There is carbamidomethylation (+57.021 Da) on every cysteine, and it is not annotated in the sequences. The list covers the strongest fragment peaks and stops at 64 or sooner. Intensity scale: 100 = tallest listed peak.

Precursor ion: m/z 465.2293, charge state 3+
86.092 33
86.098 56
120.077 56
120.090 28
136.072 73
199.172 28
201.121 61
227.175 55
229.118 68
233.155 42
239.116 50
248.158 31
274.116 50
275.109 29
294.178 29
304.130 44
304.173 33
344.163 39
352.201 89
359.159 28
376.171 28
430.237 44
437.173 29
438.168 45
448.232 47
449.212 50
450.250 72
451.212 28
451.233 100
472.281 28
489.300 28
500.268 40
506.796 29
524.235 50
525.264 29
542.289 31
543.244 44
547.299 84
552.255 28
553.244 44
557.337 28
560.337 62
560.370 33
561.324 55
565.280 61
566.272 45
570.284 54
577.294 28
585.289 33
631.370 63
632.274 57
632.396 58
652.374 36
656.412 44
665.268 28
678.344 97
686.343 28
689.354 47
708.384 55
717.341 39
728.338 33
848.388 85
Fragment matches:
86.098	imm L/I
248.158	y2
274.116	b2
472.281	y4-17
489.300	y4
560.337	y5
631.370	y6
Likeliest peptide: SWTAADMAAQITK (confidence 0.90)
Modified residues: none | Chemical formula: C60H96N16O20S | Calculated monoisotopic mass: 1392.6708 Da | Error: -3.4 ppm | Backbone bonds with an ion: 5 of 12

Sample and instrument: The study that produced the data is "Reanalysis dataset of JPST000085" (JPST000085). The origin of the sample is Homo sapiens. Conditions of this sample: strain: 585A1 induced pluripotent stem cell line; material: cells. Protease: trypsin. Run on TripleTOF 5600.